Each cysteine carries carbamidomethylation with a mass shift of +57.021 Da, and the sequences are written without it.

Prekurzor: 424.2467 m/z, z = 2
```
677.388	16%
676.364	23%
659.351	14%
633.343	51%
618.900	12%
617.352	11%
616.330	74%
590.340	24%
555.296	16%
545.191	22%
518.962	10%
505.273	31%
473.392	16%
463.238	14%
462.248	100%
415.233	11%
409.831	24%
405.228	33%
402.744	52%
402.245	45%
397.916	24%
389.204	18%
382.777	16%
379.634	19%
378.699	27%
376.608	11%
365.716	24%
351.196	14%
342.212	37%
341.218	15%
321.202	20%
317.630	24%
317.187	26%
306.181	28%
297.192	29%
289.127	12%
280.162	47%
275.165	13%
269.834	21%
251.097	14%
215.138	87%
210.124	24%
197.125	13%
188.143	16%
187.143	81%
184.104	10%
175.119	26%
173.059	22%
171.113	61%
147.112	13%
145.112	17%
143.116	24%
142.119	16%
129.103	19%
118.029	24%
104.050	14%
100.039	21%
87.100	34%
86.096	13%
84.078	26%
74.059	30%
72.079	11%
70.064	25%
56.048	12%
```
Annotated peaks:
175.119	y1 +R
405.228	y3 +VM
462.248	y4 +G
633.343	y5 +K(carb)
215.138	b2 +TL
197.125	b2-18
74.059	a1
187.143	a2
415.233	parent-18(2+)
342.212	internal-LK(carb)G
72.079	imm(V)
86.096	imm(L/I)
104.050	imm(M)
Peptide: TLK(carb)GVMR (high, 90%)
Elemental formula: C35H66N12O10S
Theoretical neutral mass: 846.4746 Da
Precursor mass error: +5.1 ppm
Share of listed intensity explained: 30%
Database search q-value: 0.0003
Species: Haloferax mediterranei
Precursor neutral mass: 846.479 Da
Order taken from the database: T1-L2, V5-M6

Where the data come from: Sample source (organism): Haloferax mediterranei ATCC 33500. The sample was digested using trypsin. Ions fragmented via CID.